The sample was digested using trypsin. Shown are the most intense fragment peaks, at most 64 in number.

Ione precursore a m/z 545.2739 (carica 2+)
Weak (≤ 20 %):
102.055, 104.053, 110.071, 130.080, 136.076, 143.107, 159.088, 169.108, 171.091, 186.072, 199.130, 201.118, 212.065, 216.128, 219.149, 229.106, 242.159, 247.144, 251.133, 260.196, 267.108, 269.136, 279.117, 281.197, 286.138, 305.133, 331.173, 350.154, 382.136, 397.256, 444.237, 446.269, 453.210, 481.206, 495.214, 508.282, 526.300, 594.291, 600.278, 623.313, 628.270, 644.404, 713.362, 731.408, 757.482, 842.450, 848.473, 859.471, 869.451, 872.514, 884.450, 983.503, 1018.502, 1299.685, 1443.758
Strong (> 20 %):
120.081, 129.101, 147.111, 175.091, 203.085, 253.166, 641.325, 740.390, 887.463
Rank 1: AMFVDEHLK
Estimated confidence: almost certain
Modifications: none
Elemental formula: C49H76N12O14S
Mass error: +0.7 ppm
Matched intensity: 66%
Bonds covered: 8 of 8
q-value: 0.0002
Stretches of unproven order: none
Fragment ions: 147.111 = y1, 260.196 = y2, 397.256 = y3, 526.300 = y4, 641.325 = y5, 740.390 = y6, 887.463 = y7, 444.237 = y7^2, 1018.502 = y8, 203.085 = b2, 350.154 = b3, 129.101 = y1-18, 623.313 = y5-18, 869.451 = y7-18, 175.091 = a2, 219.149 = internal FV-28, 247.144 = internal FV, 267.108 = internal EH, 279.117 = internal MF, 382.136 = internal DEH, 481.206 = internal VDEH, 102.055 = imm E, 104.053 = imm M, 110.071 = imm H, 120.081 = imm F